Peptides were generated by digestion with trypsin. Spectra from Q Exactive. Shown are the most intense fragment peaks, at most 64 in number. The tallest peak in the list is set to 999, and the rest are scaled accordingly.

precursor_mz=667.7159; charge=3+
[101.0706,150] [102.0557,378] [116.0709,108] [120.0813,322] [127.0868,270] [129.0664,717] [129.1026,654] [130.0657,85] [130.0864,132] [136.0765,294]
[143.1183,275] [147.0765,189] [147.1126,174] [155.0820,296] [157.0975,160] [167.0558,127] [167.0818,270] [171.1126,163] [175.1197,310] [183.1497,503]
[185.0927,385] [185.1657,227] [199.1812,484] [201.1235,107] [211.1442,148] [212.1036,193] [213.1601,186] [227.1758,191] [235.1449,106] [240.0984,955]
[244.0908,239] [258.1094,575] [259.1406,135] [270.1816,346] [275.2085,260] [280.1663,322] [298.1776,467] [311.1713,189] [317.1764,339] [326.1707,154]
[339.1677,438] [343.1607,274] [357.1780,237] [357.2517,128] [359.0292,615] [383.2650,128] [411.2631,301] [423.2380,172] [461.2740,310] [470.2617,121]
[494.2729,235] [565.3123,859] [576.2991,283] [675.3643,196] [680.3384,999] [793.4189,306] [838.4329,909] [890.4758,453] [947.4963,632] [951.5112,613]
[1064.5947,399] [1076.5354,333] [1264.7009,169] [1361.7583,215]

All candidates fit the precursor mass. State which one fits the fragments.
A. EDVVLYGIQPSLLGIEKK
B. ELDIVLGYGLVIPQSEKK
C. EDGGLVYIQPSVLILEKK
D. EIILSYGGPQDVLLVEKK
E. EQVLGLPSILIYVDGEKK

E.

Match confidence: almost certain
Assigned peaks: {"Imm-Q": 101.0706, "a1+": 102.0557, "y1-H2O+": 129.1026, "y1-NH3+": 130.0864, "Imm-Y": 136.0765, "y1+": 147.1126, "b2-H2O+": 240.0984, "b2+": 258.1094, "int. VLG": 270.1816, "y2+": 275.2085, "int. LPS-H2O": 280.1663, "int. LPS": 298.1776, "b3-H2O+": 339.1677, "b3+": 357.1780, "int. VLGL": 383.2650, "int. LPSI": 411.2631, "y4+": 461.2740, "b4+": 470.2617, "y5+": 576.2991, "y6+": 675.3643, "y7+": 838.4329, "y8+": 951.5112, "y9+": 1064.5947, "y11+": 1264.7009, "y12+": 1361.7583}